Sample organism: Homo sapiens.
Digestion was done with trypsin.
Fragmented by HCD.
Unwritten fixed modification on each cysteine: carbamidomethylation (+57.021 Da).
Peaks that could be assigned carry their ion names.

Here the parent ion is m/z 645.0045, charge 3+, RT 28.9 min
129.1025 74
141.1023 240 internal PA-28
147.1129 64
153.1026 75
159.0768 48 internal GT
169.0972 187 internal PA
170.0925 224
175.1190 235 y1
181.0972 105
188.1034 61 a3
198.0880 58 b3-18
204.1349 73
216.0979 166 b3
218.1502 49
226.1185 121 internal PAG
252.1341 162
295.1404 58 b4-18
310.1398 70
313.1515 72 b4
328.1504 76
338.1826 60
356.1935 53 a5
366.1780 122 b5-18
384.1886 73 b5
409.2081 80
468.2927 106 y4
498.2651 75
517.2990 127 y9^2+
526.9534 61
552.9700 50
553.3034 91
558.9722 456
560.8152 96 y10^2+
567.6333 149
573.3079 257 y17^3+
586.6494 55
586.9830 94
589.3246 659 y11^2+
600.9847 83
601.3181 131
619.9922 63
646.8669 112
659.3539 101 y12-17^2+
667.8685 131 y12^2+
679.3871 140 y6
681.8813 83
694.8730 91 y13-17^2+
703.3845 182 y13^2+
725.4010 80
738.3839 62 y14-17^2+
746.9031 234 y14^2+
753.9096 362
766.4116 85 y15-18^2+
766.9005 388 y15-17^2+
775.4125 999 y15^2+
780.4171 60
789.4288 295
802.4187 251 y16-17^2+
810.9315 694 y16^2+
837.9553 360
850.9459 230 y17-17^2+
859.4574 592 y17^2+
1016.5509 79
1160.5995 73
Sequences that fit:
1. GGTPAGSAR[Deamidated]GSPTRPNPPVR (very strong)
Modifications: citrullination on R9 | Molecular formula: C80H133N29O27 | Calculated mass: 1931.9926 Da | Backbone bonds with an ion: 12 of 19 | From protein: Dihydropyrimidinase-related protein 3 (DPYSL3, Q14195) | Residues: 512-531 | Taxon: Homo sapiens | Order not fixed by the main ion series: G1-T3, P12-R14, P15-N16, P17-V19